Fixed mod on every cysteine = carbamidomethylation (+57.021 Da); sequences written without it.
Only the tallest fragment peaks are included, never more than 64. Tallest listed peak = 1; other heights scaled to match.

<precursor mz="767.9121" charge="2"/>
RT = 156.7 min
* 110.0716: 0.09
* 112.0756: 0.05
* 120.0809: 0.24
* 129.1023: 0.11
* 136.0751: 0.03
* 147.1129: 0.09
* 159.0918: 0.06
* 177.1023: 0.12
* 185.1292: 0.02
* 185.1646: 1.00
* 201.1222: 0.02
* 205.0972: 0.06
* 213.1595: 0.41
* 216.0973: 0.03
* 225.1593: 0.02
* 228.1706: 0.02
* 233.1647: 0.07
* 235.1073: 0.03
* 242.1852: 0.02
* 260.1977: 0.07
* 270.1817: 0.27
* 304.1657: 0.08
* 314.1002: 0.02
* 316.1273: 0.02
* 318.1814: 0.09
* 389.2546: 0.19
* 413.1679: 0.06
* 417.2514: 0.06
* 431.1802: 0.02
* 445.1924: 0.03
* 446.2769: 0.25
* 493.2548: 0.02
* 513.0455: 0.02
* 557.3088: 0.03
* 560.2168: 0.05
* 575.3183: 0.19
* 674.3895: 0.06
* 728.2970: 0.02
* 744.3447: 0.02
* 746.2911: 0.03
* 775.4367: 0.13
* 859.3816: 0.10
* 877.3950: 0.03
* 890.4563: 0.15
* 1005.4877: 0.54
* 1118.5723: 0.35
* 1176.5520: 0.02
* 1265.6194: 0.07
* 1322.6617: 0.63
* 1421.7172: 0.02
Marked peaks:
m/z 120.0809: imm(F)
m/z 129.1023: y1-H2O
m/z 147.1129: y1
m/z 159.0918: imm(W)
m/z 177.1023: int GF-CO
m/z 185.1646: a2
m/z 201.1222: int TV
m/z 205.0972: int GF
m/z 213.1595: b2
m/z 242.1852: a3
m/z 260.1977: y2
m/z 270.1817: b3
m/z 304.1657: int VGF
m/z 316.1273: int EW
m/z 318.1814: int GFI
m/z 389.2546: a4
m/z 417.2514: b4
m/z 431.1802: int DDTV
m/z 445.1924: int IDDT
m/z 446.2769: y3
m/z 557.3088: y4-H2O
m/z 575.3183: y4
m/z 674.3895: y5
m/z 775.4367: y6
m/z 890.4563: y7
m/z 1005.4877: y8
m/z 1118.5723: y9
m/z 1322.6617: y11
m/z 1421.7172: y12
Top candidate: LVGFIDDTVEWLK
Match confidence: 0.99
Monoisotopic mass: 1533.8079 Da | Error: +1.1 ppm | Share of listed intensity explained: 86% | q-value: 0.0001 | Neutral mass: 1533.810 Da | Order taken from the database: none

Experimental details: Digestion: trypsin. Analysis was carried out on Q Exactive Plus.